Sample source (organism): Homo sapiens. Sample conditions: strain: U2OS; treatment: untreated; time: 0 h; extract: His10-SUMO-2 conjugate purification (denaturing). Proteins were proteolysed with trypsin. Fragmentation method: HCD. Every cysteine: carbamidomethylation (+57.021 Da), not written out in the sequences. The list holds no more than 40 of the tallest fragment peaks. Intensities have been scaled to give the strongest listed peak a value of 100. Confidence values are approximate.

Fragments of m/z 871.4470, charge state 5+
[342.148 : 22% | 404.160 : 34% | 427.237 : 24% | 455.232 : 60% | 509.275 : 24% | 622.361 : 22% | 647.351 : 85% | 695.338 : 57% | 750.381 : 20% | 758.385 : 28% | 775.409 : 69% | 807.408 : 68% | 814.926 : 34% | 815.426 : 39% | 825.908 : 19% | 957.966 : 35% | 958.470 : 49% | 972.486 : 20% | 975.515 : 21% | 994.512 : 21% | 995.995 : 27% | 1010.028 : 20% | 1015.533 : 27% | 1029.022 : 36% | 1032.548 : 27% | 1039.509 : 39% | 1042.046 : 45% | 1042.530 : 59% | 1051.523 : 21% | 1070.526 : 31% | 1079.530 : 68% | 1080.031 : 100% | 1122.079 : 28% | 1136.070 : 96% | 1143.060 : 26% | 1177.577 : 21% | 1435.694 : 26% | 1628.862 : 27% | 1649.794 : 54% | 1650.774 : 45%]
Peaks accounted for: y6 (647.351), y7 +Q (775.409), y9 +SL (975.515), y10 +G (1032.548), y16 (1628.862), y16²⁺ (814.926), y20²⁺ (1042.046), b13 (1649.794), b16²⁺ +PPA (957.966), b19²⁺ +VSG (1079.530), b20²⁺ +I (1136.070), y7-NH3 (758.385), y10-NH3 (1015.533), b19-H2O²⁺ (1070.526), internal PPM[Oxidation] (342.148), internal IPPM[Oxidation] (455.232), internal PPAVSG (509.275), y16²⁺ M+1 (815.426), b16²⁺ M+1 (958.470), b19²⁺ M+1 (1080.031)
Suggested sequence: VDPFYRHSLFHSYPPAVSGIPPM[Oxidation]IPPTGPFGSLQGAFQPK
Match probability: 0.60
Other candidates: none
Measured neutral mass: 4352.199 Da